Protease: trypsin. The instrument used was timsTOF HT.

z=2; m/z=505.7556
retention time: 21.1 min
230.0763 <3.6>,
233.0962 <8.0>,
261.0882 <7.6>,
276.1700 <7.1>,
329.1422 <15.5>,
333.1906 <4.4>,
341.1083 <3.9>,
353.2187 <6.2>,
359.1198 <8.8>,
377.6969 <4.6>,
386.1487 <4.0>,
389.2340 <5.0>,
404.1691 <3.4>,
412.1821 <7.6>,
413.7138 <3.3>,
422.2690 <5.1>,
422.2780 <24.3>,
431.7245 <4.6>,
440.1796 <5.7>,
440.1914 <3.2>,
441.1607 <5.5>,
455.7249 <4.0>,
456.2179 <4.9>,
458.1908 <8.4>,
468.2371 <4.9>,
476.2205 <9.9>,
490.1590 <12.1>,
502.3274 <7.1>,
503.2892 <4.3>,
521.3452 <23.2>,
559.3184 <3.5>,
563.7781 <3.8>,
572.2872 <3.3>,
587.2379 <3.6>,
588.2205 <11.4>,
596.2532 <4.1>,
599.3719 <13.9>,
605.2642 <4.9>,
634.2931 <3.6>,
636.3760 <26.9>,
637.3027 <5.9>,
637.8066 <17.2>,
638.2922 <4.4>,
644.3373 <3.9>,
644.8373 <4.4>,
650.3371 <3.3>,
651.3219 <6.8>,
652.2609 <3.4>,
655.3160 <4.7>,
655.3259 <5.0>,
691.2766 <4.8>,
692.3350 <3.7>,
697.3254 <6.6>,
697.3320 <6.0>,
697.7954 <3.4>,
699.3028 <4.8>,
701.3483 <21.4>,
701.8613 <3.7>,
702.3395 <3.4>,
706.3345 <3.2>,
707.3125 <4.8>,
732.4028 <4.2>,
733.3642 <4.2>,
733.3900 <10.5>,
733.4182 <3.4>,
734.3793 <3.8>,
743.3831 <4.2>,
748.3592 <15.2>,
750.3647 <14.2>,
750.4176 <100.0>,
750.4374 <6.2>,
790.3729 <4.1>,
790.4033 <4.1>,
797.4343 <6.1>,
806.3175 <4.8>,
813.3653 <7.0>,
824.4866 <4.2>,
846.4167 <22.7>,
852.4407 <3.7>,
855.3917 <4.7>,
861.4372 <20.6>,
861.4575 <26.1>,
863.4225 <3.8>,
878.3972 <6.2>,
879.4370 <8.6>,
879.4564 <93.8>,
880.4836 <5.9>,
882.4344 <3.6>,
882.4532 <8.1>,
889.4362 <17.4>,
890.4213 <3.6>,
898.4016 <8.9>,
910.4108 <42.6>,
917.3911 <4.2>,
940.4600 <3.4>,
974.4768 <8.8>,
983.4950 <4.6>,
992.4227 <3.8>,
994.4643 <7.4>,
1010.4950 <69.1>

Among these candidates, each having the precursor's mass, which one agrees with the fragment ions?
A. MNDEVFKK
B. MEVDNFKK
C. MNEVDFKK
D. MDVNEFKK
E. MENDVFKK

Answer: E
Match counts for b and y ions: 4 for A, 4 for B, 3 for C, 3 for D and 7 for E.

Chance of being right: 99%
Peak identities: 233.0962 [a(2)] | 261.0882 [b(2)] | 341.1083 [int(END-H2O)] | 359.1198 [int(END)] | 422.2780 [y(3)] | 431.7245 [y(7)-NH3++] | 458.1908 [int(ENDV)] | 490.1590 [b(4)] | 521.3452 [y(4)] | 636.3760 [y(5)] | 732.4028 [y(6)-H2O] | 733.3900 [y(6)-NH3] | 750.4176 [y(6)] | 861.4372 [y(7)-H2O] | 879.4564 [y(7)] | 1010.4950 [prec]